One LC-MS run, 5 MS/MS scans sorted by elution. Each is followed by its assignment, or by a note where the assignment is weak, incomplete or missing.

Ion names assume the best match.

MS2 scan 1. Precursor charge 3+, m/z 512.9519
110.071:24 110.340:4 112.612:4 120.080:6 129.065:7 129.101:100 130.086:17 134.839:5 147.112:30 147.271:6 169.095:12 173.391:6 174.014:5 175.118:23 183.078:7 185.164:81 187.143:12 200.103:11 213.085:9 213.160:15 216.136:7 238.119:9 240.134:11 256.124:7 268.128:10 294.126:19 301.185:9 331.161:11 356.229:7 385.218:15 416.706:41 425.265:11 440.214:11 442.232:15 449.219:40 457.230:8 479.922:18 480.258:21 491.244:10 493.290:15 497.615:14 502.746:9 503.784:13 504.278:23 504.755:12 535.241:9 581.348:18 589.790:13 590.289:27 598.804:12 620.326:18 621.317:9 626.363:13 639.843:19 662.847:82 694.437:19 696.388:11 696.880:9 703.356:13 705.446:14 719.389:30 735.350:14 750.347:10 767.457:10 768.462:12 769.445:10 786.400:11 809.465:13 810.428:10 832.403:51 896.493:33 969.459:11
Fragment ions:
ion	m/z
y(1) +K	147.11
y(6)	620.33
y(7) +D	735.35
y(8) +P	832.40
y(8)++	416.71
y(9) +H	969.46
y(11)++ +QV	598.80
y(12)++ +K	662.85
y(12)+++	442.23
y(13)++ +L	719.39
b(2) +VL	213.16
b(6)	705.45
y(1)-H2O	129.10
y(1)-NH3	130.09
y(2)-H2O	216.14
y(3)-H2O	331.16
y(11)-H2O++	589.79
y(11)-NH3++	590.29
a(2)	185.16
internal KQV	356.23
internal KQVH	493.29
imm. H	110.07
ID: VLKQVHPDTGIS[+27.9949]SK
Confidence: moderate
Other possibilities: VLKQVHPDTGISS[+27.9949]K, very weak; VLKQVHPDT[+27.9949]GISSK, very weak
The site of the modification is ambiguous.

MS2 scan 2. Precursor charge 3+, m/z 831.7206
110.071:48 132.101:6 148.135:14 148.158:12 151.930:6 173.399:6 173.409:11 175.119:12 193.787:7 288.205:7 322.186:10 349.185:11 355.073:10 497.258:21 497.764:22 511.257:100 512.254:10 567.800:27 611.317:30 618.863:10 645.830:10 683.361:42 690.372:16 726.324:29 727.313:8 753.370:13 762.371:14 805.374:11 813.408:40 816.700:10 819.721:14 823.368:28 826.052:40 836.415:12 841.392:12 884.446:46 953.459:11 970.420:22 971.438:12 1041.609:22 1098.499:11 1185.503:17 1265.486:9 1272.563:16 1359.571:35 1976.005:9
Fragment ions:
ion	m/z
y(1) +R	175.12
y(3) +SS	349.19
y(8)	823.37
y(9) +F	970.42
y(10) +Q	1098.50
y(11) +S	1185.50
y(12) +S	1272.56
y(13) +S	1359.57
y(15)++ +HL	805.37
b(7)	813.41
b(8) +A	884.45
b(9)++ +H	511.26
b(10)++ +L	567.80
b(11)++ +S	611.32
b(14)++ +SSQ	762.37
b(12)-H2O++	645.83
b(14)-H2O++	753.37
precursor-NH3+++	826.05
internal AHL	322.19
imm. H	110.07
ID: RLLEGEDAHLSSSQFS[+27.9949]SGSQSSR
Confidence: very weak
Other possibilities: RLLEGEDAHLSSSQFSSGS[+27.9949]QSSR, very weak; RLLEGEDAHLSSSQFSS[+27.9949]GSQSSR, very weak
The site of the modification is ambiguous.

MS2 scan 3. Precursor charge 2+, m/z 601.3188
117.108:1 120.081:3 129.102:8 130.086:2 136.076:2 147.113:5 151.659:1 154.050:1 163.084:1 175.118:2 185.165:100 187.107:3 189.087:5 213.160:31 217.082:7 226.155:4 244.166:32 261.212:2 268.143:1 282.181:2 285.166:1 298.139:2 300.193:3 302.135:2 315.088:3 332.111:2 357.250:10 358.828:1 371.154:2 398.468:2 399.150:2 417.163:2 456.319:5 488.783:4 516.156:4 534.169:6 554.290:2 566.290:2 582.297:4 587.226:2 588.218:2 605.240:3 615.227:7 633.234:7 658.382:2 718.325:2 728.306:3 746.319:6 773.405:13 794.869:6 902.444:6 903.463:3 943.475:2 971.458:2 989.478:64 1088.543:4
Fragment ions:
ion	m/z
y(1) +K	147.11
y(2) +P	244.17
y(3) +L	357.25
y(4) +V	456.32
y(6) +SD	658.38
y(7) +S[+27.9949]	773.41
y(8) +E	902.44
y(9) +S	989.48
y(10) +V	1088.54
b(2) +LV	213.16
b(3) +S	300.19
b(7)	746.32
y(1)-H2O	129.10
y(1)-NH3	130.09
y(2)-H2O	226.16
y(9)-H2O	971.46
b(3)-H2O	282.18
b(7)-H2O	728.31
a(2)	185.17
a(7)	718.33
internal VS	187.11
internal SE-CO	189.09
internal SE	217.08
internal SDV	302.14
internal SES[+27.9949]	332.11
internal S[+27.9949]SDV	417.16
ID: LVSES[+27.9949]SDVLPK
Confidence: moderate
Other possibilities: LVSESS[+27.9949]DVLPK, very weak
The site of the modification is ambiguous.

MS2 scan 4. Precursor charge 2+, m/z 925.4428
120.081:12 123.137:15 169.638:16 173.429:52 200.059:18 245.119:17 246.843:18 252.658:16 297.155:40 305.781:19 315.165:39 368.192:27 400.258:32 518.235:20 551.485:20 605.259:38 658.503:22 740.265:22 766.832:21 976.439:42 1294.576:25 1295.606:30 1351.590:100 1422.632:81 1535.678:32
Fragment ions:
ion	m/z
y(6)	518.24
y(7) +S	605.26
y(12)	976.44
y(16)	1294.58
y(17) +G	1351.59
y(18) +A	1422.63
b(4)	315.17
b(4)-H2O	297.16
imm. F	120.08
ID: GGSLLAGGGGFGGGSLSGGGGS[+27.9949]R
Confidence: very weak

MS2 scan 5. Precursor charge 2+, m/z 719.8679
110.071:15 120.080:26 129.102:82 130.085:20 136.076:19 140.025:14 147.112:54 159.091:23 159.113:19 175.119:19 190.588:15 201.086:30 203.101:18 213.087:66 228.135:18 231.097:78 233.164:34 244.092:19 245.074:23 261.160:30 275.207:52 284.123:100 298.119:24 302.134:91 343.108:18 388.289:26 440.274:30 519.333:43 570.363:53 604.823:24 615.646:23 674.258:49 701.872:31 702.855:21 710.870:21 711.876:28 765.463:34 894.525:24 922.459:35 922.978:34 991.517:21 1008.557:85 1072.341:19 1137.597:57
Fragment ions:
ion	m/z
y(1) +K	147.11
y(2) +K	275.21
y(3) +L	388.29
y(4) +M	519.33
y(6) +FV	765.46
y(7) +E	894.53
y(8) +N	1008.56
y(9) +E	1137.60
y(10)++ +A	604.82
b(2) +[+27.9949]-TT	231.10
b(3) +A	302.13
b(6) +ENE	674.26
y(1)-H2O	129.10
y(1)-NH3	130.09
y(8)-NH3	991.52
b(2)-H2O	213.09
b(3)-H2O	284.12
a(2)	203.10
precursor-H2O++	710.87
internal AE	201.09
internal EN	244.09
imm. F	120.08
ID: [+27.9949]-TTAENEFVMLKK
Confidence: moderate
Other possibilities: T[+27.9949]TAENEFVMLKK, very weak; TT[+27.9949]AENEFVMLKK, very weak
The site of the modification is ambiguous.

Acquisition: The sample was sourced from Homo sapiens. Experimental condition: strain: HaCaT; material: keratinocyte cell lysate; medium: DMEM with 10% fetal bovine serum. Peptides were produced with trypsin as the protease. Fragmentation: HCD; instrument: Orbitrap Fusion.